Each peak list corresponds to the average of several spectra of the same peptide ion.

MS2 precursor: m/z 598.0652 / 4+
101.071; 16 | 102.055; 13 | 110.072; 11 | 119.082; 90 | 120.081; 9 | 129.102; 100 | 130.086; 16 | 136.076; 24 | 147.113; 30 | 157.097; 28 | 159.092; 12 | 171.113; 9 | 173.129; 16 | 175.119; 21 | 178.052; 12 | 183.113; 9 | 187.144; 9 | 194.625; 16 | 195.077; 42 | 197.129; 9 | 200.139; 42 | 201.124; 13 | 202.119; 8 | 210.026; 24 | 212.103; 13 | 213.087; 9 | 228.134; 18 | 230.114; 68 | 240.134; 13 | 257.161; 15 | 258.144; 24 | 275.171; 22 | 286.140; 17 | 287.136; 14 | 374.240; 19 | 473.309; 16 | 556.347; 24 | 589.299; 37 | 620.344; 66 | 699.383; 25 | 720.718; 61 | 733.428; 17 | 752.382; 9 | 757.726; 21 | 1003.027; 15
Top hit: TQGVELEIRKDDGNTIM(ox)VVQK
Reliability: fairly high
Modifications: oxidation on M17
Elemental formula: C100H173N29O36S
Calculated mass: 2388.2319 Da
Share of listed intensity explained: 52%
Residues whose order the peaks leave open: T1-Q2, V4-T15
Ions assigned: 101.071 [imm. Q], 102.055 [imm. E], 129.102 [y(1)-18], 130.086 [y(1)-17], 147.113 [y(1)], 202.119 [a(2)], 212.103 [b(2)-18], 213.087 [b(2)-17], 230.114 [b(2)], 257.161 [y(2)-18], 258.144 [y(2)-17], 275.171 [y(2)], 286.140 [int. GVE], 287.136 [b(3)], 374.240 [y(3)], 473.309 [y(4)], 556.347 [y(5)-64], 620.344 [y(5)], 720.718 [y(19)(3+)], 733.428 [y(6)]

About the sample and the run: The sample under study is from Escherichia coli. Fragmented by HCD.